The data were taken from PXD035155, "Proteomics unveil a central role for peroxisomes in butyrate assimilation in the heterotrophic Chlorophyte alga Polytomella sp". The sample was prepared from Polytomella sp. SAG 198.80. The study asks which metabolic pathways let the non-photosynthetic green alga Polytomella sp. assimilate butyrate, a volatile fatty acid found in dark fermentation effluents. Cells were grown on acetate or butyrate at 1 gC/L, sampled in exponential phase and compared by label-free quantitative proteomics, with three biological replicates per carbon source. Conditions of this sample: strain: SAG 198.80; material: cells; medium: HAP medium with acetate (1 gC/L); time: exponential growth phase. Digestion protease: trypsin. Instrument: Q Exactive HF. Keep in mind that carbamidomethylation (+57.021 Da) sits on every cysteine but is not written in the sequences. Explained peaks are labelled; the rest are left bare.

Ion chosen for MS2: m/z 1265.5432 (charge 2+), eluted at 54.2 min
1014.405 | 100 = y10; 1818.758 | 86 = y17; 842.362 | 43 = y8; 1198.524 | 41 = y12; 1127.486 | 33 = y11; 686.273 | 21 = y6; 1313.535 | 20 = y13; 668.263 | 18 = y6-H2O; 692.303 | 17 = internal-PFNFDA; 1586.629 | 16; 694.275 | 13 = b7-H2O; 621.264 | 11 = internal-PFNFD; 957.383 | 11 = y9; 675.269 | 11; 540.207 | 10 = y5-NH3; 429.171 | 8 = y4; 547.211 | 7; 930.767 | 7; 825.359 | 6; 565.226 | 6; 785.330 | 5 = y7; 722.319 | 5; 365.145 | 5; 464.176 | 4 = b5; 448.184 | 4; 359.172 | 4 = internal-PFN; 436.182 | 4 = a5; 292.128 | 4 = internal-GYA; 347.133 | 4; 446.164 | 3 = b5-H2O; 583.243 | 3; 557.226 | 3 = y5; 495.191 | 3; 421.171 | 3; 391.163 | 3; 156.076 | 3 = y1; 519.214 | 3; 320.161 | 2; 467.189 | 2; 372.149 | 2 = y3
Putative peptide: GDGYAFTPFNFDAIGDGVEQGSEH
Probability: 85%
Lower-ranked matches: GDGYATFPFNFDAIGDGVEQGSEH, probability 10%
The order of two neighbouring residues is in doubt.
Chemical formula: C112H152N28O40
Calculated monoisotopic mass: 2529.0721 Da